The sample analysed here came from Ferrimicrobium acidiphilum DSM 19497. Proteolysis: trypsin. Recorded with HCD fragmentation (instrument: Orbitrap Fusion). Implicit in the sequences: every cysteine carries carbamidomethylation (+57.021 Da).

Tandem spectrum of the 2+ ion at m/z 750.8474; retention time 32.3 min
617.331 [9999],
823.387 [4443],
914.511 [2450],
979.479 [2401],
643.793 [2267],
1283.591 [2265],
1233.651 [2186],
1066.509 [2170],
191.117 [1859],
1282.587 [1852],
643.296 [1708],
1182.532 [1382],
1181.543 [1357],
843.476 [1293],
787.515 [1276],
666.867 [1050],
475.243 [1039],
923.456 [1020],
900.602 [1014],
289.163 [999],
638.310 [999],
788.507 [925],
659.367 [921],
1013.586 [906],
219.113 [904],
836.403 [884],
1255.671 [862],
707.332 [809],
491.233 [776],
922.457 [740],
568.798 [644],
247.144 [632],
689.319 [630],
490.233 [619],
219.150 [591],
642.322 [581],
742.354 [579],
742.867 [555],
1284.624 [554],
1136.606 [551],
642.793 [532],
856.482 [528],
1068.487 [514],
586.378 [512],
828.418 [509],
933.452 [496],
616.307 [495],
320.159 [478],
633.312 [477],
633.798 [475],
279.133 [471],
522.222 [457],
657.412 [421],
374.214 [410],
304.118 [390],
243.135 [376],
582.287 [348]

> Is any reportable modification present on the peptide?
No, none.

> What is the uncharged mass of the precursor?
1499.680 Da [(m/z − 1.00728) × 2].

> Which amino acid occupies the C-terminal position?
Arginine, written R.

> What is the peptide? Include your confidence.
AFTDSGVANYWGGR (0.99)

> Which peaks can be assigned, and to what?
- 823.387: y7
- 979.479: y9
- 1283.591: y12 isotope
- 1066.509: y10
- 191.117: a2
- 1282.587: y12
- 1181.543: y11
- 475.243: y4
- 289.163: y3
- 638.310: y5
- 219.113: b2
- 922.457: y8
- 320.159: b3
- 522.222: b5